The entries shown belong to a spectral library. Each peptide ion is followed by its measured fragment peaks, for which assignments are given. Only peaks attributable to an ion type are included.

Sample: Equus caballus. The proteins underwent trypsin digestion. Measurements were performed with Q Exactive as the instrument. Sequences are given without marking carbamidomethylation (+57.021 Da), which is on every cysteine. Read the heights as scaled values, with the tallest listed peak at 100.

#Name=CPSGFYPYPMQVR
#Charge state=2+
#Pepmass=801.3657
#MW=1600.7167
ProductMz  abundance  Annotation
101.072  8  imm Q
120.081  24  imm F
133.043  21  a1
136.076  100  imm Y
175.119  15  y1
230.096  6  a2
242.114  8  PSG internal
258.091  9  b2
345.123  14  b3
357.159  10  PMQ internal
384.134  8  b4-H2O
389.183  7  PSGF internal
402.145  7  b4
613.312  10  y5-NH3
630.340  16  y5
793.406  6  y6
890.456  60  y7
1053.520  20  y8
1200.589  6  y9
1257.608  12  y10
1344.645  12  y11
Probability correct: 99%

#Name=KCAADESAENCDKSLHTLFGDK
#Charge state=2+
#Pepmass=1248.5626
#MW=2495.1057
ProductMz  abundance  Annotation
101.108  12  a1
110.072  36  imm H
120.081  19  imm F
129.103  100  y1-H2O
130.087  7  y1-NH3
133.043  19  imm C(cam)
147.113  20  y1
204.079  8  CA-CO internal
232.076  32  CA internal
239.114  15  HT internal
251.151  22  LH internal
262.140  17  y2
271.123  13  b2-H2O
272.107  20  b2-NH3
289.133  25  b2
303.113  45  CAA internal
319.162  41  y3
352.198  7  LHT internal
360.170  18  b3
418.139  27  CAAD internal
431.208  20  b4
466.231  90  y4
546.235  59  b5
579.315  59  y5
675.278  22  b6
680.362  65  y6
762.306  12  b7
817.421  57  y7
833.348  19  b8
913.480  12  y8-NH3
962.390  16  b9
1017.535  23  y9
1089.480  11  b19++
1089.980  21  b19++ iso1
1145.634  36  y10
1175.506  19  b21++
1184.514  13  y21++
1239.549  13  p-H2O++
1240.061  32  p-H2O++ iso1
1351.488  26  b12
1420.687  19  y12
1534.732  18  y13
Probability correct: 99%

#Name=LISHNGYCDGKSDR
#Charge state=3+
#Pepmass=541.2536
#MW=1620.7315
ProductMz  abundance  Annotation
110.072  99  imm H
133.043  24  imm C(cam)
136.076  42  imm Y
175.119  96  y1
197.104  27  SH-CO internal
199.181  85  a2
225.099  100  SH internal
281.651  20  y5++
377.179  56  y3
562.296  50  y5
677.321  26  y6
837.351  20  y7
1057.434  19  y9
1171.478  26  y10
Probability correct: 99%

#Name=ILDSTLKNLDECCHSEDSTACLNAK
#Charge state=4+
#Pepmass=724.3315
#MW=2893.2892
ProductMz  abundance  Annotation
110.072  50  imm H
129.103  95  y1-H2O
130.087  24  y1-NH3
133.043  34  imm C(cam)
147.113  32  y1
171.077  6  ST-H2O internal
186.088  4  NA internal
187.144  7  TL-CO internal
189.087  5  ST internal
199.181  100  a2
200.140  12  y2-H2O
201.124  8  y2-NH3
215.139  4  TL internal
218.150  32  y2
227.176  23  b2
228.135  9  NL internal
229.119  13  LD internal
232.075  5  AC internal
242.187  11  LK internal
246.127  7  CL-CO internal
274.122  8  CL internal
286.104  48  DST-H2O internal
304.115  15  DST internal
315.167  15  y3-NH3
332.193  25  y3
342.203  5  b3
356.230  4  LKN internal
388.165  7  CLN internal
417.199  7  LDST internal
445.278  14  y4
605.309  18  y5
666.797  6  y12++
676.346  13  y6
777.393  4  y7
826.825  4  y14++
864.424  12  y8
882.345  4  y15-H2O++
890.048  5  y23+++
927.744  5  y24+++
948.859  5  y16++
1005.404  4  y17++
1062.429  6  y18++
1062.927  10  y18++ iso1
1108.498  8  y10
1126.470  5  y19++
1195.531  15  y11
1332.589  6  y12
Probability correct: 99%